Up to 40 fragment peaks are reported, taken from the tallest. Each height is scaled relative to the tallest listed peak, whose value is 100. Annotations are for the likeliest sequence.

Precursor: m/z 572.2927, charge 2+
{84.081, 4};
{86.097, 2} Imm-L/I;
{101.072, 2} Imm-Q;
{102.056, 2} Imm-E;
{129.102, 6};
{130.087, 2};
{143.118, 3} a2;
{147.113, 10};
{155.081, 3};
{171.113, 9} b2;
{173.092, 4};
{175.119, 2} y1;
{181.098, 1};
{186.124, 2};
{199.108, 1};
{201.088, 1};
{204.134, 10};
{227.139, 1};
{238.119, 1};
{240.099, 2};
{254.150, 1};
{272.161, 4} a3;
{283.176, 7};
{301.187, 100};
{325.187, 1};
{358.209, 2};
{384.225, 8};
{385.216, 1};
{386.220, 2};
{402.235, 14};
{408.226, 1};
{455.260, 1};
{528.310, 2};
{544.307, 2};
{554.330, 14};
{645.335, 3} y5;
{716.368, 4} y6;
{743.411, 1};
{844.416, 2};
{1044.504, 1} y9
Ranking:
* VAEQAAND(cam)LR (doubtful, 35%)
* EPVETWTPGK (doubtful, 10%)

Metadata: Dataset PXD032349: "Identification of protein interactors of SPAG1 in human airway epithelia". The sample under study is from Homo sapiens. Protease used: trypsin. Note that the data were acquired on Q Exactive HF with HCD fragmentation.